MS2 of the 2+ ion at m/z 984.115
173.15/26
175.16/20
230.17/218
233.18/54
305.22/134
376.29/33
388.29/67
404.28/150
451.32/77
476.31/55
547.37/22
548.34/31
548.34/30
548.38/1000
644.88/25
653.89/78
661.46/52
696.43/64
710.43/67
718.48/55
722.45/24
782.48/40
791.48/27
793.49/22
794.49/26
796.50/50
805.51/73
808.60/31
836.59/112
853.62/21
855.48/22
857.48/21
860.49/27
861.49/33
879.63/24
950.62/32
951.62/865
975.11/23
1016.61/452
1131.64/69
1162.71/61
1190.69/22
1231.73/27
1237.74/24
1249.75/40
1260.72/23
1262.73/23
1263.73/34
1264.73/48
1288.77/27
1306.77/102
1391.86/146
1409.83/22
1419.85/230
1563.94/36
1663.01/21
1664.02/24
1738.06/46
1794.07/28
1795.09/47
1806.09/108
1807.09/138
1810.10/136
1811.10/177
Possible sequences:
* (tmtpro)-VK(tmtpro)DPNSGLPK(tmtpro) | 99%
Modifications: a TMTpro tag on the N-terminus, a TMTpro tag on K2 and a TMTpro tag on K10 | Calculated mass: 1966.2033 Da | Explained intensity: 69% | Backbone bonds with an ion: 8 of 9 | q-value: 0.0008 | Protein match: Drebrin-like protein (Dbnl, Q62418) | Taxon: Mus musculus | Stretches of unproven order: P4-N5
Peak annotations: tag ion (305.22); a1 (376.29); b1 (404.28); y1 (451.32); internal K(tmtpro)D (548.34); y2 (548.38); b7-H2O^2 (644.88); b7^2 (653.89); y3 (661.46); b8^2 (710.43); y4 (718.48); y9^2 (782.48); y5 (805.51); a2 (808.60); b2 (836.59); b3 (951.62); precursor-H2O^2 (975.11); y7 (1016.61); y8 (1131.64); b5 (1162.71); b6-H2O (1231.73); b6 (1249.75); b7-H2O (1288.77); b7 (1306.77); a8 (1391.86); b8 (1419.85); y9 (1563.94)

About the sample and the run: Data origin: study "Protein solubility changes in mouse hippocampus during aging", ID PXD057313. Taxon: Mus musculus. Sample conditions: run type: fraction series; material: hippocampus; fraction: 11. Cleavage enzyme: trypsin. Note that the data were acquired on Orbitrap Exploris 480 with HCD fragmentation.